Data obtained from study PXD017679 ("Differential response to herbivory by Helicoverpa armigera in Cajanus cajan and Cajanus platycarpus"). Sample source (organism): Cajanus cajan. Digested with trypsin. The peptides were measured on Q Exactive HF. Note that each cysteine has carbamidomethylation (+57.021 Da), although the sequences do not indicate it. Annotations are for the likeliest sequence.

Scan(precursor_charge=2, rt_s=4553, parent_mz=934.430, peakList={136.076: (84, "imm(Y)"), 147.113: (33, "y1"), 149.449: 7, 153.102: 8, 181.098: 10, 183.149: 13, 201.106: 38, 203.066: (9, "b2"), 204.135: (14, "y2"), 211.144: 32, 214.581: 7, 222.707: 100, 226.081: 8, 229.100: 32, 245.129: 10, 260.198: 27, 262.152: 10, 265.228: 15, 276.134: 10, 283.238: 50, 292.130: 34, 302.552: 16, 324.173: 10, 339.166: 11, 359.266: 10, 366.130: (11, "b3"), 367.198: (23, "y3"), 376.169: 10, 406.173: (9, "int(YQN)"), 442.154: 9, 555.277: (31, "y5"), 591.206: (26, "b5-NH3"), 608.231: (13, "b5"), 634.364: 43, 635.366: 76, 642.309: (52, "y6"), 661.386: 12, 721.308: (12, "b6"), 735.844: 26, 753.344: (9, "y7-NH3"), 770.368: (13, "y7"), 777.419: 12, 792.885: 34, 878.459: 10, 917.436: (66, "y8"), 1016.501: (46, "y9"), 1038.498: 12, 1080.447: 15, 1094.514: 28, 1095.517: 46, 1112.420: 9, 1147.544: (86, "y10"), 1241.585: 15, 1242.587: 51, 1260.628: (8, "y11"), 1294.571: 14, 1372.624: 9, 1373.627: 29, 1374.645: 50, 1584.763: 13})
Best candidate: SDYQNIMVFQSSTYGK
Probability correct: 0.99
Modifications: none | Molecular formula: C82H122N20O28S | Calculated mass: 1866.8458 Da | Source protein: spermidine synthase (KK1_001084, A0A151SJ65) | Location: 72-87 | Order not shown by the fragments: S1-D2, Q4-N5, S12-T13